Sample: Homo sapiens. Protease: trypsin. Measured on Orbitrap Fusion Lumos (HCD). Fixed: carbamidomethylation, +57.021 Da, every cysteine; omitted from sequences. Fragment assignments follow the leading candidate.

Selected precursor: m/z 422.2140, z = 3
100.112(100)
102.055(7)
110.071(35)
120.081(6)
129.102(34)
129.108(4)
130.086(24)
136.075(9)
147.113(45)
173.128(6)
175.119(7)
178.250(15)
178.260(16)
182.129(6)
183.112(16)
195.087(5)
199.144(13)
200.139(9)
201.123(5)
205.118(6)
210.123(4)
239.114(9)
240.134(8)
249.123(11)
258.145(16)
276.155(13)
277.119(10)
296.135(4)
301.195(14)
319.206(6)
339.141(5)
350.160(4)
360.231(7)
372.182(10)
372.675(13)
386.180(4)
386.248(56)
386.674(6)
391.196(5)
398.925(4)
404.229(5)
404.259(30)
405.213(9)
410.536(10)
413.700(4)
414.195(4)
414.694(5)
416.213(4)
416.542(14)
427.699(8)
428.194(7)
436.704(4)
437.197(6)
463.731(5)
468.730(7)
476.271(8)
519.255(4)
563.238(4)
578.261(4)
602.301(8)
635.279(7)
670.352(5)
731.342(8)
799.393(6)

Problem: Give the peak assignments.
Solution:
147.113 y_1 +K
276.155 y_2 +E
476.271 y_4 +TV
670.352 y_6 +GH
799.393 y_7 +E
468.730 y_8++ +H
519.255 y_9++ +T
129.102 y_1-H2O
130.086 y_1-NH3
258.145 y_2-H2O
391.196 y_7-H2O++
210.123 b_2-H2O
578.261 b_5-NH3
635.279 b_6-NH3
386.180 b_7-H2O++
386.674 b_7-NH3++
436.704 b_8-H2O++
437.197 b_8-NH3++
200.139 a_2
416.213 prec-H2O+++
416.542 prec-NH3+++
296.135 internal-GHT
102.055 imm(E)
110.071 imm(H)

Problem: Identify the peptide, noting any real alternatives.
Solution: {"QVTHEGHTVEK": "99%"}

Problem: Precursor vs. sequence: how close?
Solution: theoretical_mz=422.2142; error=-0.5 ppm.

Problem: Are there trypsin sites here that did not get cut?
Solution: No, none.

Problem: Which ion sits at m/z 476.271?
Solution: m/z: 476.271 | Ion: y_4 | Description: the last 4 residues (TVEK), charge 1+

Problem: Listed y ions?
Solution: y1, y2, y4, y6, y7, y8 and y9.